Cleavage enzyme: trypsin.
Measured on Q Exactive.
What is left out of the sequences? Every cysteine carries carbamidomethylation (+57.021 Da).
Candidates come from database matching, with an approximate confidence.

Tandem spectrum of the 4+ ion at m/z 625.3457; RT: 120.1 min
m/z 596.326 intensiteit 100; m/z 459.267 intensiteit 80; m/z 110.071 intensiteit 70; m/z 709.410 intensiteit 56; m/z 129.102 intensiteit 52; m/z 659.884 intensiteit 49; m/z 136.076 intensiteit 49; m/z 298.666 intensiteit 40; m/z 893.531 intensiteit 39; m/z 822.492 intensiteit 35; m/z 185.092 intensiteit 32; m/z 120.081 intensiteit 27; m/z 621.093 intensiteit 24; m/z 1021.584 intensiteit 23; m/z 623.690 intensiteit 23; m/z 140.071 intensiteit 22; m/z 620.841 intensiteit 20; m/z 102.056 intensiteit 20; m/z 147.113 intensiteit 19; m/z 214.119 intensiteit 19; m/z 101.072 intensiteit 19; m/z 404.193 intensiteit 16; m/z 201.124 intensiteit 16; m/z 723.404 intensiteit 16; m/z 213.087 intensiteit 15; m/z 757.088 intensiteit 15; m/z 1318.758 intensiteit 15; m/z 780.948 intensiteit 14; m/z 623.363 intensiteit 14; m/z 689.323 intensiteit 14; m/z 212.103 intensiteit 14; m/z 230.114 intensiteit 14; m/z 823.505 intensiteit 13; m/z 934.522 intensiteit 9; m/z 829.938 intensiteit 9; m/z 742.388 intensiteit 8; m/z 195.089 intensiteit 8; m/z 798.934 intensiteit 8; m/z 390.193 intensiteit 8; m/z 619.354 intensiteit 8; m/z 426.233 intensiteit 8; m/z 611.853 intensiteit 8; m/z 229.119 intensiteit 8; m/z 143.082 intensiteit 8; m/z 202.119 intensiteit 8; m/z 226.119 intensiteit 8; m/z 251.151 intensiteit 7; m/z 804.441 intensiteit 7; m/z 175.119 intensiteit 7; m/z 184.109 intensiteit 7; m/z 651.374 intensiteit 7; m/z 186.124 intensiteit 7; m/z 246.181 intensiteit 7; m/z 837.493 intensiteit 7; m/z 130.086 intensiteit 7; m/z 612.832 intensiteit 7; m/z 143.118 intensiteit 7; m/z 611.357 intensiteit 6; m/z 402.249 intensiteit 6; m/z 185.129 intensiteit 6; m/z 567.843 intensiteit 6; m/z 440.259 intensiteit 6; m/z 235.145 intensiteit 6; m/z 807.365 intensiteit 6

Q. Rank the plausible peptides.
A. {"QTTSNVGHLNKPSIQALIHGLNR": 0.99}

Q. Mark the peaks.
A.
a1+ 101.07
H immonium 110.07
y1+ 175.12
int. PS 185.09
int. AL 185.13
int. NV-CO 186.12
int. GH 195.09
int. SI 201.12
a2+ 202.12
b2-H2O+ 212.10
b2-NH3+ 213.09
int. NV 214.12
b2+ 230.11
int. HL 251.15
y5++ 298.67
y3+ 402.25
b8-H2O++ 404.19
int. PSIQ 426.23
y12+++ 440.26
y4+ 459.27
y10++ 567.84
y5+ 596.33
y11++ 611.36
parent-H2O++++ 620.84
parent-NH3++++ 621.09
y17+++ 623.36
y12-NH3++ 651.37
y12++ 659.88
y6+ 709.41
y20+++ 723.40
y21+++ 757.09
y14++ 780.95
b8-H2O+ 807.37
y7+ 822.49
b16-H2O++ 829.94
y15++ 837.49
y8+ 893.53
y17++ 934.52
y9+ 1021.58
y12+ 1318.76

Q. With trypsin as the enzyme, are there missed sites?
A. There are none.

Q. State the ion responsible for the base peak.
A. m/z 596.326 is due to y5+, that is, the last 5 residues (HGLNR), charge 1+.

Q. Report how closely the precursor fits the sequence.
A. The mass error is +0.9 ppm, as the calculated m/z is 625.3451.